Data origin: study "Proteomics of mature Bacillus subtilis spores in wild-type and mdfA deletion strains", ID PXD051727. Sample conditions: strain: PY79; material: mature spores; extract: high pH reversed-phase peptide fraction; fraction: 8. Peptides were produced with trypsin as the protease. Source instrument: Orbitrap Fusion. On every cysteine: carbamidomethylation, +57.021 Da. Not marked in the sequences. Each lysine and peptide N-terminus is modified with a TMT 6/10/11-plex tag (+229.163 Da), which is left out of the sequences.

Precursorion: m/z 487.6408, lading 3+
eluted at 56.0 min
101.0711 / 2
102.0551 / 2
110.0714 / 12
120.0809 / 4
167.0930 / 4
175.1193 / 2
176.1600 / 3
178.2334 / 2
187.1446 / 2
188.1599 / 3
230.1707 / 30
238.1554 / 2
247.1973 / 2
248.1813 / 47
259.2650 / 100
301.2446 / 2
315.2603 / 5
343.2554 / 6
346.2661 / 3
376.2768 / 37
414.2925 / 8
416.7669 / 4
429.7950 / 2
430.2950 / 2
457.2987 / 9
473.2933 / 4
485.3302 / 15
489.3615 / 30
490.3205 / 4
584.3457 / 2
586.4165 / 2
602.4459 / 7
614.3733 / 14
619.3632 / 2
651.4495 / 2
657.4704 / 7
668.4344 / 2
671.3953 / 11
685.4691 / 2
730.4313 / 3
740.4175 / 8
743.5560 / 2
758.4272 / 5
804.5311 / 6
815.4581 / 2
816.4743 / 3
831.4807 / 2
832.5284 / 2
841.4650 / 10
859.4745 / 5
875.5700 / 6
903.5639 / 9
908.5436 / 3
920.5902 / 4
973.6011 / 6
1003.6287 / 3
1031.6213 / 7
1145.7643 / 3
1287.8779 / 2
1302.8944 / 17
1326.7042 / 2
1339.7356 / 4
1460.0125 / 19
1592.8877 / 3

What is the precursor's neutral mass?
The expression (m/z − 1.00728) × 3 evaluates to 1459.901 Da.

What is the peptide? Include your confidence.
IAAEGSTLIK
Estimated confidence: firm, 99%

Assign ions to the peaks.
mz,ion
376.2768,y1
489.3615,y2
602.4459,y3
343.2554,b1
414.2925,b2
485.3302,b3
614.3733,b4
671.3953,b5
758.4272,b6
859.4745,b7
740.4175,b6-H2O
841.4650,b7-H2O
315.2603,a1
730.4313,a6
831.4807,a7
102.0551,immonium E
230.1707,whole tag

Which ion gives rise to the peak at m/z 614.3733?
The signal at m/z 614.3733 is annotated b4: the first 4 residues (IAAE), charge 1+.

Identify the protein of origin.
Elongation factor Ts (tsf, P80700), residues 55 to 64.